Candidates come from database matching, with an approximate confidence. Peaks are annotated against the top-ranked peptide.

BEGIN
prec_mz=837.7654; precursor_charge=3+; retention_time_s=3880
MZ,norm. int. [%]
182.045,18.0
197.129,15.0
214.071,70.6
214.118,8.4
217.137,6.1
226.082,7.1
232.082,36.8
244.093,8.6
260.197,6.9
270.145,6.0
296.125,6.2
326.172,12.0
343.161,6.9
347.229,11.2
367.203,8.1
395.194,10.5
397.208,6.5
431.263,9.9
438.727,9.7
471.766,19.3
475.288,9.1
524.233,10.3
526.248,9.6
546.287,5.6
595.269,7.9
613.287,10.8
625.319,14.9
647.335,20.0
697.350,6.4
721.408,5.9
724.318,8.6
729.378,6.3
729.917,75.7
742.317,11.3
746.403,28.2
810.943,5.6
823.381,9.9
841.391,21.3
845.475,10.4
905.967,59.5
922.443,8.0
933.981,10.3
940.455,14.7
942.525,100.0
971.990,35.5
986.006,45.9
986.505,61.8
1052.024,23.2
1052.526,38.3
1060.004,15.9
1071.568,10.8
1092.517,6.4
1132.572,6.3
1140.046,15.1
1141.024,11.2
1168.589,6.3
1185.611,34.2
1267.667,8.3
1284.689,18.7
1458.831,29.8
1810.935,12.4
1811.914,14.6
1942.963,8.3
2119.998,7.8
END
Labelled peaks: 942.525 is y9, 1185.611 is y11, 746.403 is y7, 841.391 is b8, 647.335 is y6, 471.766 is y9^2, 1284.689 is y12, 625.319 is PVEAEV internal, 940.455 is b9, 326.172 is PVE internal, 742.317 is b7, 1071.568 is y10, 613.287 is b6, 395.194 is b4-H2O, 845.475 is y8, 524.233 is b5-H2O, 431.263 is y4, 823.381 is b8-H2O, 526.248 is PVEAE internal, 724.318 is b7-H2O, 1267.667 is y12-NH3, 922.443 is b9-H2O, 595.269 is b6-H2O, 343.161 is VNE internal, 397.208 is PVEA internal, 1168.589 is y11-NH3, 729.378 is y7-NH3, 296.125 is b3-H2O, 546.287 is y5
Proposed sequence: ESPVEAEVVTSVVNEPVVTDNAVK
Certainty: secure
Other candidates: none
Modifications: none
Chemical formula: C108H179N27O41
Calculated monoisotopic mass: 2510.2752 Da
Share of listed intensity explained: 38%
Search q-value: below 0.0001

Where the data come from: The sample was prepared from Maribacter sp. MAR_2009_72. Sample conditions: strain: MAR_2009_72 (DSM 29384); material: cells; medium: HaHa_100V with 0.3 g/L casamino acids; treatment: galactose; dose: 2 g/L; time: harvest at OD600 0.25. The enzyme used for digestion was trypsin. Peptides were fragmented with HCD and the spectra were recorded on Q Exactive HF.